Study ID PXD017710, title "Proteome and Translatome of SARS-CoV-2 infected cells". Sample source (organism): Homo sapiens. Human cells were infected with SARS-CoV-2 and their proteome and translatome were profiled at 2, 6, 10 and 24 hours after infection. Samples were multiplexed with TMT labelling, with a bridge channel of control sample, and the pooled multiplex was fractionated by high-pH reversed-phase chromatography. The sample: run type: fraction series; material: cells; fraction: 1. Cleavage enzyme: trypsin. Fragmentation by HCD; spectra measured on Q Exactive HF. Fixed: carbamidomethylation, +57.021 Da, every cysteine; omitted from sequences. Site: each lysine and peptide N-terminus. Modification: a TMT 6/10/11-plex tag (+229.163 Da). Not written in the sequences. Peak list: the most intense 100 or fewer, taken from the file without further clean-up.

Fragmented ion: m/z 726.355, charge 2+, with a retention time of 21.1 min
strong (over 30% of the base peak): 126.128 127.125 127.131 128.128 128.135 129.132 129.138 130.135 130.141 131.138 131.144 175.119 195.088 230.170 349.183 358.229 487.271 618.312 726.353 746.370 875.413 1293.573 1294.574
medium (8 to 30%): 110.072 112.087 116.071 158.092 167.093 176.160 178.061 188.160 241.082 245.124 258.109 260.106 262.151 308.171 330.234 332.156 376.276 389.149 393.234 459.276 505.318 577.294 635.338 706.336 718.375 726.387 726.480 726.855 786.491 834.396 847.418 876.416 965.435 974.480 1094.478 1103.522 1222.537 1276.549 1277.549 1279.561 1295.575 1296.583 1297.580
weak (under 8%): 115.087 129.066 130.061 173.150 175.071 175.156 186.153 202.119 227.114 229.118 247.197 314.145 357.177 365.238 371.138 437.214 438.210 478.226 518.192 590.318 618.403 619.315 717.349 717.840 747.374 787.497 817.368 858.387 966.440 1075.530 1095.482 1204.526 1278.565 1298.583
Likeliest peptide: QEMQEVQ(+0.98)SSR (confidence 0.99)
Molecular formula: C55[13C]4H99N16[15N]O23S
Bonds covered: 9 of 9
Species: Homo sapiens
Order not shown by the fragments: none
Ion assignments: imm. R-NH3 112.087; tag reporter 126.128; tag reporter 127.125; tag reporter 127.131; tag reporter 128.128; tag reporter 128.135; tag reporter 129.132; tag reporter 129.138; tag reporter 130.135; tag reporter 130.141; tag reporter 131.138; tag reporter 131.144; y1-NH3 158.092; SS internal 175.071; y1 175.119; EV internal 229.118; whole tag 230.170; y2-NH3 245.124; QE internal 258.109; MQ internal 260.106; y2 262.151; a1 330.234; y3-NH3 332.156; y3 349.183; QEV internal 357.177; b1 358.229; EMQ-H2O internal 371.138; EMQ internal 389.149; a2 459.276; y4 478.226; b2 487.271; EMQE internal 518.192; y5 577.294; a3 590.318; b3 618.312; b3 iso1 619.315; y6 706.336; precursor-H2O²⁺ 717.349; precursor-NH3²⁺ 717.840; a4 718.375; precursor²⁺ 726.353; precursor²⁺ iso1 726.855; b4 746.370; b4 iso1 747.374; y7-NH3 817.368; y7 834.396; a5 847.418; b5-NH3 858.387; b5 875.413; b5 iso1 876.416; y8 965.435; y8 iso1 966.440; b6 974.480; a7 1075.530; y9 1094.478; y9 iso1 1095.482; b7 1103.522